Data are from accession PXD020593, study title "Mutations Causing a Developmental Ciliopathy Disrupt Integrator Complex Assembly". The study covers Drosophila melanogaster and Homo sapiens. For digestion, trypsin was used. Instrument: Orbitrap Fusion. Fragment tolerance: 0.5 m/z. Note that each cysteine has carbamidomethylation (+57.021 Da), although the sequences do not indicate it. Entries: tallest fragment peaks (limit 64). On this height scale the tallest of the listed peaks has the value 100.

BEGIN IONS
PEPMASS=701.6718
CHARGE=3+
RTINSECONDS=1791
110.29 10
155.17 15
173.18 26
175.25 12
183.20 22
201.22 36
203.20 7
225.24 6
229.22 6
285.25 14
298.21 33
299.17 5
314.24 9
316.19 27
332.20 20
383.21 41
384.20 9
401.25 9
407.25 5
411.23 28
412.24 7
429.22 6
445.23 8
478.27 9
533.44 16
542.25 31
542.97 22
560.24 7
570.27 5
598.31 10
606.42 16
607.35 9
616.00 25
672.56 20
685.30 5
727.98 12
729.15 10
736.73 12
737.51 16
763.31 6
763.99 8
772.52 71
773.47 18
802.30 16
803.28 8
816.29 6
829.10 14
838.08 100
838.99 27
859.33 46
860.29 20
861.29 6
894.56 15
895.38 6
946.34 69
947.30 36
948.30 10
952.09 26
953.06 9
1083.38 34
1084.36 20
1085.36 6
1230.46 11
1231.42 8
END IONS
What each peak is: 838.08 = y15++; 772.52 = y14++; 946.34 = y9; 859.33 = y8; 947.30 = y9 13C; 1083.38 = y10; 542.25 = y10++; 316.19 = b6++ or b3; 952.09 = y17++; 616.00 = y11++; 1084.36 = y10 13C; 672.56 = y12++; 860.29 = y8 13C; 802.30 = y7; 894.56 = y16++; 727.98 = y13-H2O++; 736.73 = y13++; 1230.46 = y11; 478.27 = y4; 803.28 = y7 13C; 1231.42 = y11 13C; 560.24 = b5; 763.31 = y14-H2O++; 429.22 = b4; 570.27 = b10-H2O++; 407.25 = y3
Peptide: EADIMAEIFHSGPVQATMR
How sure: 99%
Next best: -
Modified residues: none
Intensity explained: 55%
Backbone bonds with an ion: 13 of 18
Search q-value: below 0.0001
Protein's organism: Drosophila melanogaster